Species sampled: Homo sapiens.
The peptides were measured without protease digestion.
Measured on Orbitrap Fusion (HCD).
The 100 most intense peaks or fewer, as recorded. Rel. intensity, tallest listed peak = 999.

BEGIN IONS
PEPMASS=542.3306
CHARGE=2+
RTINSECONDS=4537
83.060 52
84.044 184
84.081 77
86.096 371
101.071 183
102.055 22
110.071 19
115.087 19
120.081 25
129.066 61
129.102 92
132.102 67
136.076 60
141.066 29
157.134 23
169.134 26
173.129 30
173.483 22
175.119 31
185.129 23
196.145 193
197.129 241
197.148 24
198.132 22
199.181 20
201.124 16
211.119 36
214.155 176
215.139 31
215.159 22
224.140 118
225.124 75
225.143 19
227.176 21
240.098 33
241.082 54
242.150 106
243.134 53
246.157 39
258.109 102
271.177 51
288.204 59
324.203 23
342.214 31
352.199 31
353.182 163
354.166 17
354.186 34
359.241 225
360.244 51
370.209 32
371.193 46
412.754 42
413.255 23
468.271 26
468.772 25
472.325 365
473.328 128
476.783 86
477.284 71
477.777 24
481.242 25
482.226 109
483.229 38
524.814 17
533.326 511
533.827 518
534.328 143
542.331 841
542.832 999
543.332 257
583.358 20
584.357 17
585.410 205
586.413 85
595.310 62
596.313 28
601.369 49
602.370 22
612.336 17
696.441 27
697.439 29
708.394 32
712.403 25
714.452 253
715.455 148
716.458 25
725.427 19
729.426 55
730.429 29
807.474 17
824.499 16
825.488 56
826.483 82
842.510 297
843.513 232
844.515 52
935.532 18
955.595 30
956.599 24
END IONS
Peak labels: prec++ 13C (542.832) | prec++ (542.331) | prec-H2O++ 13C (533.827) | prec-H2O++ (533.326) | immonium L/I (86.096) | y(4)+ (472.325) | y(7)+ (842.510) | prec++ 13C2 (543.332) | y(6)+ (714.452) | y(7)+ 13C (843.513) | y(3)+ (359.241) | y(5)+ (585.410) | immonium E-H2O (84.044) | a(1)+ (101.071) | a(2)+ (214.155) | b(3)-NH3+ (353.182) | y(6)+ 13C (715.455) | prec-H2O++ 13C2 (534.328) | y(4)+ 13C (473.328) | b(2)-H2O+ (224.140) | b(4)-NH3+ (482.226) | b(2)+ (242.150) | internal QE (258.109) | b(8)++ (476.783) | y(5)+ 13C (586.413) | b(2)-NH3+ (225.124) | b(8)++ 13C (477.284) | y(1)+ (132.102) | b(5)-NH3+ (595.310) | y(2)+ (288.204) | y(7)-NH3+ (825.488) | internal EI (243.134) | y(7)+ 13C2 (844.515) | y(3)+ 13C (360.244) | y(2)-NH3+ (271.177) | internal LQE (371.193) | y(7)-H2O++ (412.754) | b(4)-NH3+ 13C (483.229) | b(3)-NH3+ 13C (354.186) | internal QE-H2O (240.098) | b(6)-NH3+ (708.394) | b(3)+ (370.209) | a(3)+ (342.214) | internal EI-CO (215.139) | b(3)-H2O+ (352.199) | y(8)+ (955.595) | b(5)-NH3+ 13C (596.313) | y(6)-H2O+ (696.441) | b(8)-NH3++ (468.271) | b(4)-H2O+ (481.242) | y(6)+ 13C2 (716.458) | b(8)-NH3++ 13C (468.772) | y(8)+ 13C (956.599) | y(7)-H2O++ 13C (413.255) | internal IA (185.129) | internal IA-CO (157.134) | a(2)+ 13C (215.159) | immonium E (102.055) | internal II (227.176) | internal II-CO (199.181) | b(2)-H2O+ 13C (225.143) | b(6)+ (725.427) | b(8)-NH3+ (935.532) | b(5)+ (612.336) | y(7)-H2O+ (824.499)
Top candidate: QLQEIIARL (99%)
Mods: none; Elemental formula: C48H86N14O14; Precursor error: +1.7 ppm; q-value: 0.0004; Source protein: ATP-dependent RNA helicase DDX54 (DDX54, Q8TDD1); Stretches of unproven order: none